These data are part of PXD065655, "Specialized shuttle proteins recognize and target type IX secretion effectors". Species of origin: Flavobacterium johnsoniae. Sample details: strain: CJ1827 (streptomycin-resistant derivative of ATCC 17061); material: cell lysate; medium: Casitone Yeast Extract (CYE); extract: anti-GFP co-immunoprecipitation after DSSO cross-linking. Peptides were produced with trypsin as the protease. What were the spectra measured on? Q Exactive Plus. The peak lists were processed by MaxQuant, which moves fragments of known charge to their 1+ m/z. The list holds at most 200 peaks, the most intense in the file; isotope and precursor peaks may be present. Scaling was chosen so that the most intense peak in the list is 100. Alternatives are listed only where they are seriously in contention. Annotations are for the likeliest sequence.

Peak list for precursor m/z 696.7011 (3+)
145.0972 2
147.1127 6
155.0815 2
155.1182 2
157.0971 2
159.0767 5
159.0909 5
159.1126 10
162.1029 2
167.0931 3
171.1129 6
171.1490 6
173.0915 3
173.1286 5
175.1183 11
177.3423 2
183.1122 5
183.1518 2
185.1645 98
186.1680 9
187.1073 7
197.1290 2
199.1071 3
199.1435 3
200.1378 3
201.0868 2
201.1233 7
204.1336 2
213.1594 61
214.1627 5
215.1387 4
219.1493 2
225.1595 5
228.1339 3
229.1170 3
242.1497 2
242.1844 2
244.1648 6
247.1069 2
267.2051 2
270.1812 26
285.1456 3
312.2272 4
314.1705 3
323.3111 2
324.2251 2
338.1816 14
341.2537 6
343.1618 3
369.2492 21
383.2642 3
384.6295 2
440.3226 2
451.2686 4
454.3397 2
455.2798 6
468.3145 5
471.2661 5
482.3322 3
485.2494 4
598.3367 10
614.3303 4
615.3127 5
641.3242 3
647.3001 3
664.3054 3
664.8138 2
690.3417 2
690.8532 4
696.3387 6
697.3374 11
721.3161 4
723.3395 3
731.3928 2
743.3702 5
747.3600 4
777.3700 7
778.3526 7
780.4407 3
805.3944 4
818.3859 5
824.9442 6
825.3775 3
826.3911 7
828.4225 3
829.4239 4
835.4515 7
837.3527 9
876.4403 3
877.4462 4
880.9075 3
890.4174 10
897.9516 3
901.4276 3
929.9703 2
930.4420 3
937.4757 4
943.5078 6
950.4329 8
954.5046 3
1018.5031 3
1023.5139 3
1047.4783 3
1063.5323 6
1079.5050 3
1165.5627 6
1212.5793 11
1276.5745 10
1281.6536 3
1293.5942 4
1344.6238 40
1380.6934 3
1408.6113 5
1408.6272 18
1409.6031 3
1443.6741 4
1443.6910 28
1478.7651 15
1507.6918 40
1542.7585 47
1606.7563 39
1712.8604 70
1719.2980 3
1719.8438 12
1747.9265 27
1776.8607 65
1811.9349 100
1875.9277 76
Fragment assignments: y1 175.1183 | y2 338.1816 | y3 451.2686 | y4 614.3303 | y5 743.3702 | y7 1018.5031 | y9 1293.5942 | y9++ 647.3001 | y10 1408.6272 | y11 1507.6918 | y12 1606.7563 | y13 1719.8438 | y14 1776.8607 | y15 1875.9277 | b2 213.1594 | b3 312.2272 | b4 369.2492 | b5 482.3322 | y7-CH4SO 954.5046 | y9-NH3 1276.5745 | y10-CH4SO 1344.6238 | y11-CH4SO 1443.6910 | y12-CH4SO 1542.7585 | y14-CH4SO 1712.8604 | y15-CH4SO 1811.9349 | a2 185.1645 | a4 341.2537 | a5 454.3397 | int. VG 157.0971 | int. GI 171.1129 | int. VV-CO 171.1490 | int. VV 199.1435 | int. VGI 270.1812 | int. VVD 314.1705 | int. VDQ 343.1618 | a2 iso1 186.1680 | b2 iso1 214.1627
Best candidate: LVVGIVVDQM(ox)KM(ox)EYLYR, 99%
PTMs: oxidation on M10 and oxidation on M12; Elemental formula: C94H154N22O27S2; Monoisotopic mass: 2087.0795 Da; Precursor mass error: +0.9 ppm; Explained intensity: 67%; Bond coverage: 13 of 16; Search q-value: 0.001; Measured neutral mass: 2087.081 Da; Stretches of unproven order: L1-V2, Q9-M10, K11-M12